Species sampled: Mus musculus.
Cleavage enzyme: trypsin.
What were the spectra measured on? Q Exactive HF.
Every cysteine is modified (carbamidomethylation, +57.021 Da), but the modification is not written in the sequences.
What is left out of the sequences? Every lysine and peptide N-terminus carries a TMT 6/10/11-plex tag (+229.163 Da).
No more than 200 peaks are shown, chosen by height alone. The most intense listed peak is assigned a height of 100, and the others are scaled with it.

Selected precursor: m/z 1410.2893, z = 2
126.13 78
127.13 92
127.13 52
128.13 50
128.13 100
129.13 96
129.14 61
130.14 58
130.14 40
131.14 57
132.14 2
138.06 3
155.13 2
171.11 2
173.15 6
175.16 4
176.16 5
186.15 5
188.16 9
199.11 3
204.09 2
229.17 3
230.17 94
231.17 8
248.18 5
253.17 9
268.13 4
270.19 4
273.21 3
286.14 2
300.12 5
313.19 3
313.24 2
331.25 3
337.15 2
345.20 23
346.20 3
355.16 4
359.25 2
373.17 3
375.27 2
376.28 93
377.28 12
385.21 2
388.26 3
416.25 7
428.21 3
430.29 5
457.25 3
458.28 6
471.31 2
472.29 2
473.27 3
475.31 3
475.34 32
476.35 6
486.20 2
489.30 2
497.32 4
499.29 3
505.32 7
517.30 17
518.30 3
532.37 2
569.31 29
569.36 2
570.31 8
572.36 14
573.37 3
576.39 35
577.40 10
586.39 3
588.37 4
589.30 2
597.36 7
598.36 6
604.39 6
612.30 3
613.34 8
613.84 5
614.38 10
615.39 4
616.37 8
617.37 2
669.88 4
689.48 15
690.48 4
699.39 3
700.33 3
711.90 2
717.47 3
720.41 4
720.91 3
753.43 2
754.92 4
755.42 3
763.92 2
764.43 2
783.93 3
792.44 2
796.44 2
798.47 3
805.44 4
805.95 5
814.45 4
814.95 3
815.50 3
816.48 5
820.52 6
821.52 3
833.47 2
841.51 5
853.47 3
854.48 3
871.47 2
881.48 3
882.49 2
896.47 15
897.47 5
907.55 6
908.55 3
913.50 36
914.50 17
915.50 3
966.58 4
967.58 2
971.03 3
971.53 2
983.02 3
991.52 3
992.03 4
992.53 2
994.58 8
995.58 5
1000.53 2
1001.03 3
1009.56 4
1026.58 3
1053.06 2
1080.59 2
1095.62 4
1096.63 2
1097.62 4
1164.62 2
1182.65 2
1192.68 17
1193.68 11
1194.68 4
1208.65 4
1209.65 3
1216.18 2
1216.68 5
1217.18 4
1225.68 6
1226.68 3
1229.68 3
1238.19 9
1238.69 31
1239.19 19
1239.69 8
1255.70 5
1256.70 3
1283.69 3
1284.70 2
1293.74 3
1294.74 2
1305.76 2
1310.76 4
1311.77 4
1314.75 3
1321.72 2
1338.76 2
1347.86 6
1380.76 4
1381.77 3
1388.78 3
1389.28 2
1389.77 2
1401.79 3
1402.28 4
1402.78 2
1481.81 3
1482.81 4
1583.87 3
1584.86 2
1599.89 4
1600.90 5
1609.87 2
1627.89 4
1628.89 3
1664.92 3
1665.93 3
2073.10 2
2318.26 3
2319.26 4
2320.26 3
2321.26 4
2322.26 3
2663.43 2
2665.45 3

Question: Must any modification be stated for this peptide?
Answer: Modifications to report: none.

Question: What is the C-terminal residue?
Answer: Lysine, i.e. K.

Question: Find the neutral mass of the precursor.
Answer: It comes to 2818.564 Da, via (m/z − 1.00728) × 2.

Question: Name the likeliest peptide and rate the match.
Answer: DIRPSDIAQITSTPTSSMLTVK (prob. 99%)

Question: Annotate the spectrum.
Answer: y1 = 376.28 | y2 = 475.34 | y3 = 576.39 | y4 = 689.48 | y5 = 820.52 | y6 = 907.55 | y7 = 994.58 | y8 = 1095.62 | y9 = 1192.68 | y10 = 1293.74 | y11 = 1380.76 | y12 = 1481.81 | y21^2 = 1238.19 | b1 = 345.20 | b2 = 458.28 | b3 = 614.38 | b5 = 798.47 | b6 = 913.50 | b7 = 1026.58 | b8 = 1097.62 | b9 = 1225.68 | b10 = 1338.76 | b11^2 = 720.41 | b12^2 = 763.92 | b13 = 1627.89 | b13^2 = 814.45 | b17^2 = 1000.53 | y1-17 = 359.25 | y14-17^2 = 853.47 | y21-17^2 = 1229.68 | b3-17 = 597.36 | b6-17 = 896.47 | b7-17 = 1009.56 | b8-17 = 1080.59 | b9-17 = 1208.65 | b10-17 = 1321.72 | b11-17^2 = 711.90 | b12-18^2 = 754.92 | b13-18 = 1609.87 | b13-18^2 = 805.44 | b17-18^2 = 991.52 | a2 = 430.29 | a3 = 586.39 | a10 = 1310.76 | a13 = 1599.89 | TP-28 internal = 171.11 | TP internal = 199.11 | STP-18 internal = 268.13 | IR internal = 270.19 | STP internal = 286.14 | PSD internal = 300.12 | IAQ internal = 313.19 | PTSS internal = 373.17 | DIAQ internal = 428.21 | PSDIAQ internal = 612.30 | cleaved tag = 230.17 | tag reporter = 126.13 | tag reporter = 127.13 | tag reporter = 127.13 | tag reporter = 128.13 | tag reporter = 128.13 | tag reporter = 129.13 | tag reporter = 129.14 | tag reporter = 130.14 | tag reporter = 130.14 | tag reporter = 131.14 | tag reporter isotope = 132.14 | cleaved tag isotope = 231.17 | b1 isotope = 346.20 | y1 isotope = 377.28 | y2 isotope = 476.35 | y3 isotope = 577.40 | b3-17 isotope = 598.36 | b3 isotope = 615.39 | y4 isotope = 690.48 | b11^2 isotope = 720.91 | b12-18^2 isotope = 755.42 | b12^2 isotope = 764.43 | b13-18^2 isotope = 805.95 | b13^2 isotope = 814.95 | y5 isotope = 821.52 | b6-17 isotope = 897.47 | y6 isotope = 908.55 | b6 isotope = 914.50 | b6 2nd isotope = 915.50 | b17-18^2 isotope = 992.03 | b17-18^2 2nd isotope = 992.53 | y7 isotope = 995.58 | b17^2 isotope = 1001.03 | y8 isotope = 1096.63 | y9 isotope = 1193.68 | y9 2nd isotope = 1194.68 | b9-17 isotope = 1209.65 | b9 isotope = 1226.68 | y10 isotope = 1294.74 | a10 isotope = 1311.77 | y11 isotope = 1381.77 | y12 isotope = 1482.81 | a13 isotope = 1600.90 | b13 isotope = 1628.89

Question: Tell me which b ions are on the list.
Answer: b1, b2, b3, b5, b6, b7, b8, b9, b10, b11, b12, b13 and b17.

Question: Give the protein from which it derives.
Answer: Titin (Ttn, A2ASS6), residues 22208 to 22229.